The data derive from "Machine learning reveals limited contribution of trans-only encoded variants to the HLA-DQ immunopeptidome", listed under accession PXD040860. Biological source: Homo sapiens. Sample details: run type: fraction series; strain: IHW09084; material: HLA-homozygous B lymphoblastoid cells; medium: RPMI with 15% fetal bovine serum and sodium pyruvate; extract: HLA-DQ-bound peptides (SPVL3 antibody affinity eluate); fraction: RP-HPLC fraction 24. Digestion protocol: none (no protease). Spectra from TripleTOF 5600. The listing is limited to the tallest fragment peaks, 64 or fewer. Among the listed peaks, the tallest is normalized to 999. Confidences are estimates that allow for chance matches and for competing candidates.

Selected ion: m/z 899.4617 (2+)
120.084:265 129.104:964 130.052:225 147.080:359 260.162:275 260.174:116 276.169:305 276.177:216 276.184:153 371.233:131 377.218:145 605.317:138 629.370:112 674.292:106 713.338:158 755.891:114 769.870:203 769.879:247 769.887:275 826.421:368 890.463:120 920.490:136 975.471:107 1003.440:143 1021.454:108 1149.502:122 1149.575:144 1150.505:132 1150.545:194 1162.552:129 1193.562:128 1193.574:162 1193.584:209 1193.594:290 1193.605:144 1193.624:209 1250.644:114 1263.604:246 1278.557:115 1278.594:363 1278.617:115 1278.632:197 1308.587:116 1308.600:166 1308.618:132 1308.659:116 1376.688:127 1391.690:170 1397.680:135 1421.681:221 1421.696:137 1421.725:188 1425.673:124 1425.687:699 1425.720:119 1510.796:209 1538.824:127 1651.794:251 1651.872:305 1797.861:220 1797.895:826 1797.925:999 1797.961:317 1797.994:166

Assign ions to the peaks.
260.16 y2 | 920.49 y7 | 1193.59 y9 | 1308.62 y10 | 1421.70 y11 | 276.17 b2 | 377.22 b3 | 1149.58 b9 | 1278.62 b10 | 1425.67 b11 | 713.34 b11^2 | 769.89 b12^2 | 1651.87 b13 | 826.42 b13^2 | 130.05 y1-17 | 1397.68 a11 | 890.46 precursor-18^2 | 1797.93 precursor

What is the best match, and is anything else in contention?
FKTLDSWRDEFLIQ
ID confidence: almost certain

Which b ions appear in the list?
b2, b3, b9, b10, b11, b12 and b13.

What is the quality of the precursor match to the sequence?
The m/z should be 899.4621 in theory, so the error is -0.5 ppm.

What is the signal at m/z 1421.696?
The peak at m/z 1421.696 is y11: the last 11 residues (LDSWRDEFLIQ), charge 1+.

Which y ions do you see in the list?
y2, y7, y9, y10 and y11.